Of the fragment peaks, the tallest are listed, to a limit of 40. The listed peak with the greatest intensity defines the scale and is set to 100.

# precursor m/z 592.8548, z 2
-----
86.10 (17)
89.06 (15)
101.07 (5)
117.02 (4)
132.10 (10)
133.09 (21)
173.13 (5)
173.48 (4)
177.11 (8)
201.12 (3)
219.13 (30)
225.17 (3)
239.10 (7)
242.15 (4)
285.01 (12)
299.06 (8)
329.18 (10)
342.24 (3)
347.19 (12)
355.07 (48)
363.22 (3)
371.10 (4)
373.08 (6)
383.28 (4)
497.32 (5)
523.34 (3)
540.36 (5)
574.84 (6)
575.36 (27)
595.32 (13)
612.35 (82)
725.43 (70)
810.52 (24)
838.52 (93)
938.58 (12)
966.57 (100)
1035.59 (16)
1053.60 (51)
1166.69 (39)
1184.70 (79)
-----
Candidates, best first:
1. RIINDLLQSL [99%]
Monoisotopic mass: 1183.6925 Da | Precursor error: +2.2 ppm | Matched intensity: 74% | Measured neutral mass: 1183.695 Da
Matched peaks:
-----
86.10 (17) L/I immonium
89.06 (15) ?
101.07 (5) Q immonium
117.02 (4) ?
132.10 (10) y1
133.09 (21) ?
173.13 (5) ?
173.48 (4) ?
177.11 (8) ?
201.12 (3) y2-H2O
219.13 (30) y2
225.17 (3) ?
239.10 (7) ?
242.15 (4) int(LQ)
285.01 (12) ?
299.06 (8) ?
329.18 (10) y3-H2O
342.24 (3) ?
347.19 (12) y3
355.07 (48) ?
363.22 (3) b6^2
371.10 (4) ?
373.08 (6) ?
383.28 (4) b3
497.32 (5) b4
523.34 (3) ?
540.36 (5) ?
574.84 (6) ?
575.36 (27) ?
595.32 (13) b5-NH3
612.35 (82) b5
725.43 (70) b6
810.52 (24) a7
838.52 (93) b7
938.58 (12) a8
966.57 (100) b8
1035.59 (16) b9-H2O
1053.60 (51) b9
1166.69 (39) ?
1184.70 (79) p
-----

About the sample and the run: Origin (species): Homo sapiens. Sample details: run type: fraction series; strain: SK-N-MC expressing HLA-A*02:01; material: cells; health: Ewing sarcoma; treatment: untreated; extract: HLA class I peptides (bb7.2 immunoprecipitation); fraction: 10. Digestion protocol: none (no protease). What were the spectra measured on? Orbitrap Fusion.